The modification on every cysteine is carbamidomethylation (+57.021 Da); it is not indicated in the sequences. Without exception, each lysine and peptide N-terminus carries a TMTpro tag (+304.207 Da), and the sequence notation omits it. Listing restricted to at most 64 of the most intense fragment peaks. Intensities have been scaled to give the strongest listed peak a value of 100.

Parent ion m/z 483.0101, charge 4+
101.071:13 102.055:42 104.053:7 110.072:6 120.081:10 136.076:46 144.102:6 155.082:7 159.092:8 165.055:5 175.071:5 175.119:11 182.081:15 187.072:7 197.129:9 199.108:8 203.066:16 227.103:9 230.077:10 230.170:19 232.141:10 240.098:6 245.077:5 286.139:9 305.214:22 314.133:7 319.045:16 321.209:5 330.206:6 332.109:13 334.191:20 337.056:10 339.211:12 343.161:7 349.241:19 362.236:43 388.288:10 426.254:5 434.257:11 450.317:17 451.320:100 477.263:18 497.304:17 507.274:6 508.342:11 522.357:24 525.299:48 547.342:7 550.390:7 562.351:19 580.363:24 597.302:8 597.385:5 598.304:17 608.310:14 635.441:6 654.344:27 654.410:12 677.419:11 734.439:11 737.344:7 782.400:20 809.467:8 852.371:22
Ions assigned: imm. Q (101.07); imm. E (102.06); imm. Y (136.08); internal GP (155.08); internal DA (187.07); internal PE-CO (199.11); internal PE (227.10); internal ND (230.08); tag ion (305.21); y3-H2O^2+ (330.21); y3^2+ (339.21); internal LND (343.16); b1 (362.24); y1 (451.32); a2 (497.30); b2 (525.30); y2-H2O (562.35); y2 (580.36); b3 (654.34); y3 (677.42); y4 (734.44); b4 (782.40)
Suggested sequence: GYEQLNDAGPEK - near certain, 99%
Modifications: only the fixed ones; Chemical formula: C72[13C]14H135N17[15N]4O28; Theoretical neutral mass: 1928.0137 Da; Explained intensity: 53%; Cleavages seen: 8 of 11; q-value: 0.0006; Neutral mass: 1928.011 Da

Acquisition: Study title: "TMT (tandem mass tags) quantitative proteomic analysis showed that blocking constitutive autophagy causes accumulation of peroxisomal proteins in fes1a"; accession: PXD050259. The sample was sourced from Arabidopsis thaliana. Sample details: material: seedlings; medium: MS solid medium. Cleavage enzyme: trypsin. Setup: Q Exactive HF, HCD.